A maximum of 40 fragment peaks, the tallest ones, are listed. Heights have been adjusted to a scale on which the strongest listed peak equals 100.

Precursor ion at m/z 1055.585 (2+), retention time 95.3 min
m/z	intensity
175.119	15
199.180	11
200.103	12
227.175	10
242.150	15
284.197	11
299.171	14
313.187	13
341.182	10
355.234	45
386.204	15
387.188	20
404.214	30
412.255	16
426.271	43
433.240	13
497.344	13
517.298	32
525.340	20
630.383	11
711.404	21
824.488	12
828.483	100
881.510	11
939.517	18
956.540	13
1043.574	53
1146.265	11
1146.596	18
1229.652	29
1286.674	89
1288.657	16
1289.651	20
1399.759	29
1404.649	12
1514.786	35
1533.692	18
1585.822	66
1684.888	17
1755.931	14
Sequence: LLQAVADLGWSQPTLIQEK 0.99
Molecular formula: C96H156N24O29
Monoisotopic mass: 2109.1470 Da
Share of listed intensity explained: 85%
Observed mass: 2109.155 Da
Order taken from the database: P13-T14, Q17-K19
Peak assignments: 828.483 y7, 1286.674 y11, 1585.822 y14, 1043.574 y9, 355.234 b3, 426.271 b4, 1514.786 y13, 517.298 y4, 404.214 y3, 1229.652 y10, 1399.759 y12, 711.404 b7, 387.188 y3-NH3, 525.340 b5, 939.517 y8-NH3, 1684.888 y15, 412.255 internal LQAV, 386.204 y3-H2O, 242.150 internal LQ, 1755.931 y16, 299.171 internal QAV, 497.344 a5, 313.187 internal LQA, 956.540 y8, 200.103 internal QA, 824.488 b8, 199.180 a2, 881.510 b9, 630.383 y5, 227.175 b2

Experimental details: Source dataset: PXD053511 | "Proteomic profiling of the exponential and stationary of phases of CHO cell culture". The sample derives from Cricetulus griseus. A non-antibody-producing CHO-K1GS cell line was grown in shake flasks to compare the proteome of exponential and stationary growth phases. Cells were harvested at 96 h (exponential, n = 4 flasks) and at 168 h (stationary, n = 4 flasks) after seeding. Conditions of this sample: strain: CHO-K1GS (non-antibody producing); material: cell pellet; medium: CD FortiCHO with 4 mM L-glutamine; treatment: cycloheximide before harvest; dose: 100 µg/ml for 5 min; time: 96 h (exponential phase). Protease for the digest: trypsin. MS/MS on Orbitrap Eclipse, fragmentation by HCD.